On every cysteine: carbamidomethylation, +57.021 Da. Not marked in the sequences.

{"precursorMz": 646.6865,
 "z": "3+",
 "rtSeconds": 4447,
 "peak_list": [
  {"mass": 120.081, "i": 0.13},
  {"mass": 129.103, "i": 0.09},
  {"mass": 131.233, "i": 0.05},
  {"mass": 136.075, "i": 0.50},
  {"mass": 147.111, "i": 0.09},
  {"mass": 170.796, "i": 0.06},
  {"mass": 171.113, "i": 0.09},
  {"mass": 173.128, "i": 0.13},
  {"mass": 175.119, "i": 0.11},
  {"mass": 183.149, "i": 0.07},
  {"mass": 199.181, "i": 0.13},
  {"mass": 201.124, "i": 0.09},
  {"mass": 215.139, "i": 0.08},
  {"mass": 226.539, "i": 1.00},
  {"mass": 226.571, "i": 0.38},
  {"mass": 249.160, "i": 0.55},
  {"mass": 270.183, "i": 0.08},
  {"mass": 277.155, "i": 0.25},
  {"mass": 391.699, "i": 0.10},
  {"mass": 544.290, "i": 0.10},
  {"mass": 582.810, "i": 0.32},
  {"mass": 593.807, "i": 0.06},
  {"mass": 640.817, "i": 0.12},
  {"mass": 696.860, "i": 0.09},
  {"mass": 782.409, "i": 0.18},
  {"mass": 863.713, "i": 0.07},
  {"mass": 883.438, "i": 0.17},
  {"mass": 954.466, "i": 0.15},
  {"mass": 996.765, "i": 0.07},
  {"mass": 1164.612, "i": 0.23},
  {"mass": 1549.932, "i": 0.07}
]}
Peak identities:
175.119,y1 +R
391.699,y8(2+)
883.438,y9 +T
954.466,y10 +A
1164.612,y12 +PL
582.810,y12(2+)
696.860,y14(2+) +LD
277.155,b2 +YL
249.160,a2
171.113,internal GL
270.183,internal LVG
136.075,imm Y
Candidate: YLVGLLDPLATHTSPGGAR
Reliability: strong, 90%
Alternatives: none
PTMs: none; Chemical formula: C87H140N24O26; Calculated monoisotopic mass: 1937.0371 Da; Precursor mass error: +0.3 ppm; Matched intensity: 47%; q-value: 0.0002; Protein match: DUF2264 domain-containing protein (FOMPIDRAFT_1061956, S8E1K3); Position in protein: 24-42; Precursor neutral mass: 1937.038 Da; Order taken from the database: Y1-L2, V3-L5, L6-D7, P8-L9, H12-A18

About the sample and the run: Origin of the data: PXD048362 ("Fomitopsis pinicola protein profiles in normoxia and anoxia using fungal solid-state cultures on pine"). The sample analysed here came from Fomitopsis pinicola. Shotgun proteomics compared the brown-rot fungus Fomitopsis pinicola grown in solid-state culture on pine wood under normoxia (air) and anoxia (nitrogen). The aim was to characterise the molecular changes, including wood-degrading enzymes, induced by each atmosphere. The digesting enzyme was trypsin. These spectra were measured on Orbitrap Exploris 480.